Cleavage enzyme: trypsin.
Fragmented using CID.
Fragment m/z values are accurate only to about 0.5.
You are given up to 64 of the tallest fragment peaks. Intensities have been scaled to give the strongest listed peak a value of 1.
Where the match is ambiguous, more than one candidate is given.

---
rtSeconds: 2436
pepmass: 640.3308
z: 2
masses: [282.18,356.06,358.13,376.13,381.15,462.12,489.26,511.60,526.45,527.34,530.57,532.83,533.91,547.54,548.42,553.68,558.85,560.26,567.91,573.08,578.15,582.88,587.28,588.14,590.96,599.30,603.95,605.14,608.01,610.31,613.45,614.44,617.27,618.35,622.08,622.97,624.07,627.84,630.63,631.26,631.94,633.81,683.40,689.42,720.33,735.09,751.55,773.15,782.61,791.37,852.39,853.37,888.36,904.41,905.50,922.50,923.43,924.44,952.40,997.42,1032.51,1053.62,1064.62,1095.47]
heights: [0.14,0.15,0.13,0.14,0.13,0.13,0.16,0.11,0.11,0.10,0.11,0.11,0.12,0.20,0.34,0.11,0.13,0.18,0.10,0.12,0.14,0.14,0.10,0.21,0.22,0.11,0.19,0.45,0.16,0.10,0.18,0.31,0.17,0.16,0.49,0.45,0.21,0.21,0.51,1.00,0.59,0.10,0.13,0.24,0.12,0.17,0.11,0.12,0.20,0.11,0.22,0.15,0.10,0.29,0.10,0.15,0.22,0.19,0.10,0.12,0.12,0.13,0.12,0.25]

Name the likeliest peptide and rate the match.
ALDQYEALQTK (99%)

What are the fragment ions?
mz,ion
282.18,b3-H2O
358.13,y3-H2O
376.13,y3
489.26,y4
548.42,y9^2
560.26,y5
605.14,y10^2
631.26,parent-H2O^2
689.42,y6
720.33,b6
791.37,b7
852.39,y7
853.37,y7 iso1
904.41,b8
905.50,b8 iso1
1032.51,b9
1095.47,y9

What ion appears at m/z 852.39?
m/z 852.39, ion y7, the last 7 residues (YEALQTK), charge 1+.